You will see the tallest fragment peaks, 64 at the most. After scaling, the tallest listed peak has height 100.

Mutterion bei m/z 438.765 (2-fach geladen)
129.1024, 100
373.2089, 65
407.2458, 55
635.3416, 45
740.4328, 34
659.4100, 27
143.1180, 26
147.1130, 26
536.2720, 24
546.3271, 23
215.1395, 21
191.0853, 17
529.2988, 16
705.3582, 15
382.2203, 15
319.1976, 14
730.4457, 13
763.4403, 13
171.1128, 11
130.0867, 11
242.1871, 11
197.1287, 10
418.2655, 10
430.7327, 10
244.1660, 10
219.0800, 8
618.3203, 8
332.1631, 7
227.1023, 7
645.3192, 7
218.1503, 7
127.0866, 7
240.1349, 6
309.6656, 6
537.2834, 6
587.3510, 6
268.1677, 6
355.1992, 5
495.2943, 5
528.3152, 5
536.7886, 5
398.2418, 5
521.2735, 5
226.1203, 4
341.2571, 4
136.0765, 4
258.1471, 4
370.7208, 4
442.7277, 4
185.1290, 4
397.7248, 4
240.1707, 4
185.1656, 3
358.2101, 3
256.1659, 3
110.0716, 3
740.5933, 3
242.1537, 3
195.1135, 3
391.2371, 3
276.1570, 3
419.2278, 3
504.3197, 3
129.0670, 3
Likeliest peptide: LKVYPEK
Certainty: 99%
Calculated mass: 875.5117 Da; Backbone bonds with an ion: 6 of 6; Source protein: Tungsten containing formylmethanofuran dehydrogenase, subunit G (fwdG, Q6LXV0); Taxon: Methanococcus maripaludis; Stretches of unproven order: none
Peak identities:
129.1024  y1-H2O
130.0867  y1-NH3
136.0765  immonium Y
147.1130  y1
242.1871  b2
258.1471  y2-H2O
276.1570  y2
309.6656  y5-NH3^2
341.2571  b3
355.1992  y3-H2O
373.2089  y3
382.2203  y6^2
391.2371  int KVY
504.3197  b4
536.2720  y4
618.3203  y5-NH3
635.3416  y5
763.4403  y6

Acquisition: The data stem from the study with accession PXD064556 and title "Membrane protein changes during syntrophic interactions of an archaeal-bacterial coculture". The study covers Nitratidesulfovibrio vulgaris str. Hildenborough and Methanococcus maripaludis S2. Experimental condition: treatment: monoculture; material: whole cells; medium: CCMA medium, anaerobic, 37 °C; time: stationary phase. Protein digestion was performed with trypsin. The measurements used Orbitrap Exploris 480 as the mass spectrometer and HCD for fragmentation.